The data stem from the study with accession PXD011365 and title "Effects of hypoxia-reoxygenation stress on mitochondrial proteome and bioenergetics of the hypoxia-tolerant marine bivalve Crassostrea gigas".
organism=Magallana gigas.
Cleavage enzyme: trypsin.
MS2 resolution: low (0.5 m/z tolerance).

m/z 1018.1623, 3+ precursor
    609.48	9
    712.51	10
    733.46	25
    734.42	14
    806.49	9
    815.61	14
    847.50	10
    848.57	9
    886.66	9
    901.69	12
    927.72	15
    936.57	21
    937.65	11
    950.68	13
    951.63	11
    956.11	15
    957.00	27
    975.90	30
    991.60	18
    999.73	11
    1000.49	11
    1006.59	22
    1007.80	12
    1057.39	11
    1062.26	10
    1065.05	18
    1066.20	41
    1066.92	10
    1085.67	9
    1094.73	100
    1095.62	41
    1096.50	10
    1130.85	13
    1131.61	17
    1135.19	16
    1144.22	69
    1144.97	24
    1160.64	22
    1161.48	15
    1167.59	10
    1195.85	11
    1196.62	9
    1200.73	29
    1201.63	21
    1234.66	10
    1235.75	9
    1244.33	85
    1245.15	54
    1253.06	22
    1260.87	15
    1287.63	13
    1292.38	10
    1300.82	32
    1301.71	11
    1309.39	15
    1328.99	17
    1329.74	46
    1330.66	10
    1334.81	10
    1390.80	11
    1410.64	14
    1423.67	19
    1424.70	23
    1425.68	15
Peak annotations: 712.51 -> y13++; 733.46 -> y7+; 734.42 -> y7+ M+1; 806.49 -> b18-H2O++ or b25+++; 815.61 -> b18++ or y15-H2O++; 847.50 -> b10-H2O+; 936.57 -> y17++; 975.90 -> y29+++; 991.60 -> y9+; 1066.20 -> y20++; 1094.73 -> y21++; 1144.22 -> y22++; 1160.64 -> b24++; 1200.73 -> y23++; 1244.33 -> y24++; 1300.82 -> y25++; 1423.67 -> y13+
Assignment: AGGPLGLSIVGGSDHSSHPFGMEEPGVFVSK, 99%
Elemental formula: C135H206N36O43S
Calculated monoisotopic mass: 3051.4760 Da
Precursor error: -3.6 ppm
Bonds covered: 11 of 30
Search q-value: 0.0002
Protein: Protein lap4 (CGI_10025025, K1QIL3)
Species: Magallana gigas
Stretches of unproven order: A1-G2, G3-G6, G12-D14, H15-H18, P19-M22, P25-K31